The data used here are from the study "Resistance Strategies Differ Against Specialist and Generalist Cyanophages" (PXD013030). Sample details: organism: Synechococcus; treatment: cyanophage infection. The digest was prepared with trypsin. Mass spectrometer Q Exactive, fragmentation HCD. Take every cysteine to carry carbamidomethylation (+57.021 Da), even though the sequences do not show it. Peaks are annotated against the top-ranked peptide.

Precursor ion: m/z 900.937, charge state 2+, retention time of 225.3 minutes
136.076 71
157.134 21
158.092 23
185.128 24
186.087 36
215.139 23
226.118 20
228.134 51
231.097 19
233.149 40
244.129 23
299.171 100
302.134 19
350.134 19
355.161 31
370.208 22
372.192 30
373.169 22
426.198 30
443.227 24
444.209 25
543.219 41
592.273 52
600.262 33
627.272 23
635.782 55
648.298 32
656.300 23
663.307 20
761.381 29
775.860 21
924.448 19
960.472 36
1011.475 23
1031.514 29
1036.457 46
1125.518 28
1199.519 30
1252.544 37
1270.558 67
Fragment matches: {"imm Y": 136.08, "y2-H2O": 215.14, "b3-H2O": 226.12, "y2": 233.15, "b3": 244.13, "internal-AIN": 299.17, "internal-ATE": 302.13, "internal-DYA": 350.13, "b4-H2O": 355.16, "internal-AINA": 370.21, "b4": 373.17, "b5-H2O": 426.20, "b5": 444.21, "b7-H2O": 627.27, "b10": 1036.46, "b11": 1199.52, "b12-H2O": 1252.54, "b12": 1270.56}
Peptide: AATEANSYIDYAINALT, probable, 90%
Monoisotopic mass: 1799.8578 Da
Intensity explained: 49%
Backbone bonds with an ion: 7 of 16
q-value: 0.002
Cleavage: one end was not made by the enzyme
Order taken from the database: A1-T3, N6-D10, I13-A15, L16-T17